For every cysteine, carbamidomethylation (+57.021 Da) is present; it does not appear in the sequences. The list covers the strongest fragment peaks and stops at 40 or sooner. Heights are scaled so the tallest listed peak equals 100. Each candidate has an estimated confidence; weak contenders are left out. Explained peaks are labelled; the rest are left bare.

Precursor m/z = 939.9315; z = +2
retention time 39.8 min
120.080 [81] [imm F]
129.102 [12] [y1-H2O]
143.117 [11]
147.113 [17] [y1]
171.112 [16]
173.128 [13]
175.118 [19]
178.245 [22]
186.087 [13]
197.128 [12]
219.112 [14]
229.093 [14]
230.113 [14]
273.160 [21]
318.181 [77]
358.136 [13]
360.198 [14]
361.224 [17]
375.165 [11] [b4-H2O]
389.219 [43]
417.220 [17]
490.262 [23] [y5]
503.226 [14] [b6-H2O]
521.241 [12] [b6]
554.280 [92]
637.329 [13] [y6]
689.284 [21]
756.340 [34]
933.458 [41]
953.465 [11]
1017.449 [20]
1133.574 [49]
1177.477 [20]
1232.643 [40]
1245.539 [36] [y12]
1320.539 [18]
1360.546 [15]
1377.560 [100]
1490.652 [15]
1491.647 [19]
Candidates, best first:
#1 GSFTGAIGESDGYFGTANK 90%
Modified residues: none
Molecular formula: C82H119N21O30
Theoretical neutral mass: 1877.8432 Da
Precursor error: +2.8 ppm
Backbone bonds with an ion: 5 of 18
Order not shown by the fragments: G1-A6, G8-Y13, G15-N18

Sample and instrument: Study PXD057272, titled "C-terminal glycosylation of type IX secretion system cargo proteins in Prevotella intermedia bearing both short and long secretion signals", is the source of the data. The sample originates from Prevotella intermedia ATCC 25611 = DSM 20706. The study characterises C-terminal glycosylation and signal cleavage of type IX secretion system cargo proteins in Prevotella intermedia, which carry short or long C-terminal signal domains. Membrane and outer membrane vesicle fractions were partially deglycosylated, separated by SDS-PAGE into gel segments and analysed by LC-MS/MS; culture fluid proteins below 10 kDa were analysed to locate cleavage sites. Conditions of this sample: strain: ATCC 25611; medium: brain-heart infusion and tryptic soy broth with hemin, vitamin K and cysteine; time: 24 h growth. The enzyme used for digestion was trypsin. Instrument of acquisition: Orbitrap Fusion Lumos.